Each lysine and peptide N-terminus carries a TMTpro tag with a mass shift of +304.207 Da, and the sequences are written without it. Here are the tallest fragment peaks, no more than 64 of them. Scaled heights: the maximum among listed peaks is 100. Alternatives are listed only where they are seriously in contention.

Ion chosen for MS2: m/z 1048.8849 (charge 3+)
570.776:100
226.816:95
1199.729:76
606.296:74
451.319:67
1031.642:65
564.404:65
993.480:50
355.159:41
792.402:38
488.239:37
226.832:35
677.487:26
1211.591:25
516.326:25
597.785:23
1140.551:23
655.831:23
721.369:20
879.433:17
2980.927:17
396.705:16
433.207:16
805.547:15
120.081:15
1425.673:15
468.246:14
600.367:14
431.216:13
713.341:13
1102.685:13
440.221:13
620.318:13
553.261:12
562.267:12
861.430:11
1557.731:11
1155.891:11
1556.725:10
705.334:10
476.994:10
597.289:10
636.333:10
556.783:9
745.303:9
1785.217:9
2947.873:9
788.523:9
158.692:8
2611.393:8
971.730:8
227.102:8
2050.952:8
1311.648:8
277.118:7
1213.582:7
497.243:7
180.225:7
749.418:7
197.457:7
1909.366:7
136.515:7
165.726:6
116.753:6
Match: EADTASNFAVDMIFEPAPEQIIK (confidence 0.99)
Modifications: only the fixed ones
Backbone bonds with an ion: 16 of 22
Neutral mass: 3143.633 Da
Residues whose order the peaks leave open: E1-D3, V10-D11, I13-E15, P18-E19
Fragment ions:
* 120.08 = imm(F)
* 227.10 = int. EP
* 277.12 = int. FE
* 355.16 = int. PEQ
* 433.21 = int. FAVD
* 451.32 = y1
* 468.25 = int. PEQI
* 516.33 = y6^2
* 564.40 = y2
* 600.37 = y8^2
* 620.32 = b3
* 636.33 = int. PAPEQI
* 677.49 = y3
* 721.37 = b4
* 788.52 = y4-NH3
* 792.40 = b5
* 805.55 = y4
* 861.43 = b6-H2O
* 879.43 = b6
* 993.48 = b7
* 1031.64 = y6
* 1102.69 = y7
* 1140.55 = b8
* 1199.73 = y8
* 1211.59 = b9
* 1425.67 = b11
* 1556.73 = b12
* 1557.73 = b12 iso1

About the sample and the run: The material is from Bdellovibrio bacteriovorus HD100. Sample conditions: strain: HD100 and K-12 MG1655; material: cell pellet; genotype: wild type; medium: Ca/HEPES buffer. Protease for the digest: trypsin. Acquisition was done on Orbitrap Fusion Lumos.